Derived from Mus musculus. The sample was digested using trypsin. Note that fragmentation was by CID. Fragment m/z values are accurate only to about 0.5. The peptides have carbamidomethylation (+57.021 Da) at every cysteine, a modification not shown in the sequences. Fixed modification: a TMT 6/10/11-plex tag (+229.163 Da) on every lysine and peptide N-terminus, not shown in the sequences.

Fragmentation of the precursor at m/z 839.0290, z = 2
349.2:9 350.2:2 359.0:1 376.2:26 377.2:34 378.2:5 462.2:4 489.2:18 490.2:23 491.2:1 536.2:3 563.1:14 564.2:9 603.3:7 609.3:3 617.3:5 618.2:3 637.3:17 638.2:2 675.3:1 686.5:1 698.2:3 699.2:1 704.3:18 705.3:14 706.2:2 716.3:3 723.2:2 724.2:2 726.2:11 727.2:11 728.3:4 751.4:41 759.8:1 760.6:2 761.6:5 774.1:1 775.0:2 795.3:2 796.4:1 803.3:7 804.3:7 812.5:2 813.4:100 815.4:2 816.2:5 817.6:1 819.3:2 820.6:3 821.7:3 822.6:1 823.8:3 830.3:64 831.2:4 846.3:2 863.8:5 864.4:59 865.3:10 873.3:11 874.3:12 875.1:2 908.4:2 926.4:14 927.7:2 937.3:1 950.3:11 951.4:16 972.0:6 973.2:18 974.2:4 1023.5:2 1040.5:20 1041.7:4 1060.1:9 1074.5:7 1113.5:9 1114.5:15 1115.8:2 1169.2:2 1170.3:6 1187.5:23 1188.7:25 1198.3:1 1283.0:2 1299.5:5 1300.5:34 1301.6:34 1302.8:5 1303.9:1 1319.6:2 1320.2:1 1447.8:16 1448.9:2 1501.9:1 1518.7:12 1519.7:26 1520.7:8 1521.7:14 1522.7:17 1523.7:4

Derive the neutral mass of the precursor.
1676.043 Da, where the mass equals 2 times (m/z − 1.00728).

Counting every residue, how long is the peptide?
10 residues long.

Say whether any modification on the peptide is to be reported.
None.

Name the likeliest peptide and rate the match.
FLFNLPLNIK, probability 99%

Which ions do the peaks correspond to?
{"349.2": "a1+", "376.2": "y1+", "377.2": "b1+", "378.2": "b1+ M+1", "462.2": "a2+", "489.2": "y2+", "490.2": "b2+", "491.2": "b2+ M+1", "603.3": "y3+", "609.3": "a3+", "637.3": "b3+", "638.2": "b3+ M+1", "698.2": "y4-H2O+", "699.2": "y4-H2O+ M+1", "716.3": "y4+", "723.2": "a4+", "751.4": "b4+", "813.4": "y5+", "830.3": "precursor-H2O++", "864.4": "b5+", "865.3": "b5+ M+1", "908.4": "y6-H2O+", "926.4": "y6+", "1040.5": "y7+", "1041.7": "y7+ M+1", "1074.5": "b7+", "1187.5": "y8+", "1188.7": "b8+", "1300.5": "y9+"}

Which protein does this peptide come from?
Exocyst complex component 2 (Exoc2, Q9D4H1), residues 282 to 291.

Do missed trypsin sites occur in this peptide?
Missed cleavages: none.

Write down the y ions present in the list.
y1, y2, y3, y4, y5, y6, y7, y8 and y9.